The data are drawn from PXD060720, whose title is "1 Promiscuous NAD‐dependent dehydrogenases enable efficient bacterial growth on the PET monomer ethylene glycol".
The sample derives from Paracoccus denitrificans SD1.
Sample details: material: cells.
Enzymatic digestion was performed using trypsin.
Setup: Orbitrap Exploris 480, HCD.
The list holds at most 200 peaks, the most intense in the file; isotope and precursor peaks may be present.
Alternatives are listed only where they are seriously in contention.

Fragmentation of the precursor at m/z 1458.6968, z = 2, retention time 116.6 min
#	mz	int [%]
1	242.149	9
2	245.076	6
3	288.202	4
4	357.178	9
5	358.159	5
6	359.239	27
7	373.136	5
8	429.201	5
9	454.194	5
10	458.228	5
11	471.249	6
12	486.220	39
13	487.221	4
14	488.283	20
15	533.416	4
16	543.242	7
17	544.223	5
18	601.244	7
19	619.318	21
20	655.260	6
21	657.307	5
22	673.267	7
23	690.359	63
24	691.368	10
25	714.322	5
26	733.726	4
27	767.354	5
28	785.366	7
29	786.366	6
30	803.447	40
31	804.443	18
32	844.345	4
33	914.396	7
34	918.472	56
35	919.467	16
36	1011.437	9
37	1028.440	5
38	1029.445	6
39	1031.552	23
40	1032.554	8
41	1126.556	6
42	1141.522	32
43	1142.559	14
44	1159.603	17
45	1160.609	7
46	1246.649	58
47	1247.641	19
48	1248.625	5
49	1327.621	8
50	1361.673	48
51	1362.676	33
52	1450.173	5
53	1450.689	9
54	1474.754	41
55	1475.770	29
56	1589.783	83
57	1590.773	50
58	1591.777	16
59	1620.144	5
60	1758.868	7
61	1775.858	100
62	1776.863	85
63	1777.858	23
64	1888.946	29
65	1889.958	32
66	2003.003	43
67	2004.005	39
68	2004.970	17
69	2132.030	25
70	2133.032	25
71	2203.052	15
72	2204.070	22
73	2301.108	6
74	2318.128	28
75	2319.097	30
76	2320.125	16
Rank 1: LQDEIDAENLWDLDSQIDIAMEALR 0.99
Monoisotopic mass: 2915.3859 Da
Bond coverage: 22 of 24
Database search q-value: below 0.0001
Measured neutral mass: 2915.379 Da
Assignments:
242.149  b2
245.076  int DE
288.202  y2
357.178  b3
358.159  int DEI
359.239  y3
373.136  int QDE
471.249  y4-NH3
486.220  b4
487.221  b4+i
488.283  y4
619.318  y5
690.359  y6
691.368  y6+i
714.322  b6
767.354  b7-H2O
785.366  b7
786.366  b7+i
803.447  y7
804.443  y7+i
914.396  b8
918.472  y8
919.467  y8+i
1011.437  b9-NH3
1028.440  b9
1029.445  b9+i
1031.552  y9
1032.554  y9+i
1141.522  b10
1159.603  y10
1160.609  y10+i
1246.649  y11
1327.621  b11
1361.673  y12
1362.676  y12+i
1450.173  precursor-NH3(2+)
1474.754  y13
1589.783  y14
1590.773  y14+i
1591.777  y14+2i
1775.858  y15
1776.863  y15+i
1777.858  y15+2i
1888.946  y16
1889.958  y16+i
2003.003  y17
2004.005  y17+i
2132.030  y18
2133.032  y18+i
2203.052  y19
2204.070  y19+i
2318.128  y20